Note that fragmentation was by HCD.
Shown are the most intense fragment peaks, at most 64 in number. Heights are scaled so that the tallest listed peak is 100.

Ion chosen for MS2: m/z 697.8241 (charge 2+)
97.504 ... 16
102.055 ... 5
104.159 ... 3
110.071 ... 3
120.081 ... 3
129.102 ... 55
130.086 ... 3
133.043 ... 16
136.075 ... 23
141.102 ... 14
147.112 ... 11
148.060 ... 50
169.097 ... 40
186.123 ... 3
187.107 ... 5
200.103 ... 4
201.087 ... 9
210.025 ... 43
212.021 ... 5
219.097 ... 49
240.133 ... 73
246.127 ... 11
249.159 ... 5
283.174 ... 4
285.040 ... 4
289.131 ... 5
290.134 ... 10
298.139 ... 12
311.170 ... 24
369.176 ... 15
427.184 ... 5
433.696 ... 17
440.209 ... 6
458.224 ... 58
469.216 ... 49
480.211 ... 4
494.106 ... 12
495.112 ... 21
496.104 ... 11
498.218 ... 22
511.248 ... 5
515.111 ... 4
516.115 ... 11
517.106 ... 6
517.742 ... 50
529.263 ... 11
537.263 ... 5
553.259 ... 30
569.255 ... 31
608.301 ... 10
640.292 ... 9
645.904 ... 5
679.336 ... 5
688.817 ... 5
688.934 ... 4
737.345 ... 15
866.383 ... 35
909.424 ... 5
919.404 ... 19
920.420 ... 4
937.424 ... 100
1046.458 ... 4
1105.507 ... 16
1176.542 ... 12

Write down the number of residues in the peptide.
15 amino acid residues.

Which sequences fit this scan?
APAEEAPAEAPAAAE - 99%

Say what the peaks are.
102.06 is imm(E) | 141.10 is a2 | 148.06 is y1 | 169.10 is b2 | 201.09 is y2-H2O | 219.10 is y2 | 240.13 is b3 | 290.13 is y3 | 298.14 is internal PAE | 311.17 is internal APAA | 369.18 is b4 | 427.18 is internal PAEE | 440.21 is y5-H2O | 458.22 is y5 | 480.21 is b5-H2O | 498.22 is b5 | 511.25 is y6-H2O | 529.26 is y6 | 537.26 is internal PAEAPA | 569.26 is b6 | 640.29 is y7-H2O | 688.82 is parent-H2O^2 | 737.35 is b8 | 866.38 is b9 | 909.42 is a10 | 919.40 is b10-H2O | 937.42 is b10 | 1105.51 is b12 | 1176.54 is b13

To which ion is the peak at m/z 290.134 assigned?
m/z 290.134 = y3; the last 3 residues (AAE), charge 1+.

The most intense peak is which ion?
The signal at m/z 937.424 corresponds to b10, namely the first 10 residues (APAEEAPAEA), charge 1+.

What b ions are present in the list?
b2, b3, b4, b5, b6, b8, b9, b10, b12 and b13.